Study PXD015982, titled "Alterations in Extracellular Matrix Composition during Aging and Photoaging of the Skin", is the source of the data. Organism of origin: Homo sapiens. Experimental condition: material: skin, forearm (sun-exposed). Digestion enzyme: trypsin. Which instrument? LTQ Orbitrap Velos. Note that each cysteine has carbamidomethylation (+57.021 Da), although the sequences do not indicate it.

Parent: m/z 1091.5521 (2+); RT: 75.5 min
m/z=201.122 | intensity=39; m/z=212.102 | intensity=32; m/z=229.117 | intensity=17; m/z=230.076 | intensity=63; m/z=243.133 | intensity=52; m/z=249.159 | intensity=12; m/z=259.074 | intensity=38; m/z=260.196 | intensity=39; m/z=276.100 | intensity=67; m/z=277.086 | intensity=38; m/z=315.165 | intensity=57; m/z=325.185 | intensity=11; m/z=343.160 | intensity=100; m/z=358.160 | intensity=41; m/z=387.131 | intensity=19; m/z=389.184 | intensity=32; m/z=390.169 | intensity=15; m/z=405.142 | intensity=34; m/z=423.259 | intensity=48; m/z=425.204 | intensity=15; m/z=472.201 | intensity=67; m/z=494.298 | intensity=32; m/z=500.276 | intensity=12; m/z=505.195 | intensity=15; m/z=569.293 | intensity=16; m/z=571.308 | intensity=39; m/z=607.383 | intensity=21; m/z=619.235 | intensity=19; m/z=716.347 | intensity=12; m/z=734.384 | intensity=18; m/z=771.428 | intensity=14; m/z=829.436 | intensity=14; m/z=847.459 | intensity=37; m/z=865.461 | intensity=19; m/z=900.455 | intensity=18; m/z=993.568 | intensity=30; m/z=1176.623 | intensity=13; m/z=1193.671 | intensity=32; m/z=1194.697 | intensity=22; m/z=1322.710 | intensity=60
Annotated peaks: y2 (260.196) | y3 (423.259) | y4 (494.298) | y5 (607.383) | y7 (865.461) | y8 (993.568) | y10 (1193.671) | y11 (1322.710) | b2 (230.076) | b3 (343.160) | b4 (472.201) | b5 (619.235) | y7-H2O (847.459) | a3 (315.165) | int. SL (201.122) | int. DL (229.117) | int. LE (243.133) | int. EM[+15.9949]-H2O (259.074) | int. M[+15.9949]Q (276.100) | int. EM[+15.9949] (277.086) | int. DLE (358.160) | int. EM[+15.9949]Q-H2O (387.131) | int. M[+15.9949]QI (389.184) | int. LEM[+15.9949] (390.169) | int. EM[+15.9949]Q (405.142) | int. DLEM[+15.9949] (505.195)
Peptide: [+43.0058]-ADLEM[+15.9949]QIESLKEELAYLK - 90%
Formula: C95H156N22O34S; Monoisotopic mass: 2181.0875 Da; Backbone bonds with an ion: 12 of 17; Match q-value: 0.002; Protein match: Keratin, type I cytoskeletal 14 (KRT14, P02533); Residues: 233-250; Protein's organism: Homo sapiens; Residues whose order the peaks leave open: A1-D2, Q6-I7, S9-L10, L17-K18